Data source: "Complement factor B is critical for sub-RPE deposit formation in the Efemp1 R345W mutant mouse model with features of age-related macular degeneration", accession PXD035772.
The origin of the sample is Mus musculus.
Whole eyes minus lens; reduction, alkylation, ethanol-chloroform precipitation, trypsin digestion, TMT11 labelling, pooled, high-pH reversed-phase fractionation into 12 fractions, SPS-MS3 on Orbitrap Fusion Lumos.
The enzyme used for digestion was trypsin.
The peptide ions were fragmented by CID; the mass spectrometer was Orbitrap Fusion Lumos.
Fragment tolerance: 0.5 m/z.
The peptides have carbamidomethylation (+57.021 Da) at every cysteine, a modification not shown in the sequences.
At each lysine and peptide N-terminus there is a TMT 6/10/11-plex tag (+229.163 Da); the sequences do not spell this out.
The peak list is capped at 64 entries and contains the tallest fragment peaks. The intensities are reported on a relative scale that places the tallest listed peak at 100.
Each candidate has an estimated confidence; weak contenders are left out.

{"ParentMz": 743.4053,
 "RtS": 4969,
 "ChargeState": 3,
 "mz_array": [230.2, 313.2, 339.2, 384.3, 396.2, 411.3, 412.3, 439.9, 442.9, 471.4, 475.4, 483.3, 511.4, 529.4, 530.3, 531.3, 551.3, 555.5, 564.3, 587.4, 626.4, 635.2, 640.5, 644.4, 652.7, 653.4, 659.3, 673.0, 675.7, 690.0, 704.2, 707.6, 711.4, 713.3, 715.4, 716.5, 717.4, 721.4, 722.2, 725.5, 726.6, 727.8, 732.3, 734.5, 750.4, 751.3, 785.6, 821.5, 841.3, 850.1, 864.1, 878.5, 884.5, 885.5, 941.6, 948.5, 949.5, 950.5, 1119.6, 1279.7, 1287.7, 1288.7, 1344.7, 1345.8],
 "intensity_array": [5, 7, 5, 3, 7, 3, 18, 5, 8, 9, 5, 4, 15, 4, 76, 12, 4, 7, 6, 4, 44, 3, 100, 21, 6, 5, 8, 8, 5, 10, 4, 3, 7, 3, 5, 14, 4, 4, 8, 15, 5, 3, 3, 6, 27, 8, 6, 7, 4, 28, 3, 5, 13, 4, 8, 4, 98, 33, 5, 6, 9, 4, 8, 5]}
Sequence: VGPP[+15.9949]GPAGAP[+15.9949]GPAGPAGEPGK (70%); else another sequence or form (30%)
Marked peaks: y(7)++ at 442.9; y(8)++ at 471.4; b(3) at 483.3; y(3) at 530.3; y(3) iso1 at 531.3; b(11)-H2O++ at 551.3; y(10)++ at 555.5; y(12)++ at 640.5; b(13)++ at 644.4; b(5) at 653.4; y(4) at 659.3; b(14)++ at 673.0; y(5) at 716.5; y(5) iso1 at 717.4; b(15)++ at 721.4; b(6) at 750.4; b(6) iso1 at 751.3; b(17)++ at 785.6; b(7) at 821.5; b(18)++ at 850.1; b(8) at 878.5; y(7) at 884.5; y(7) iso1 at 885.5; y(8) at 941.6; b(9) at 949.5; b(11) at 1119.6; y(12) at 1279.7; b(13) at 1287.7; b(13) iso1 at 1288.7; b(14) at 1344.7; b(14) iso1 at 1345.8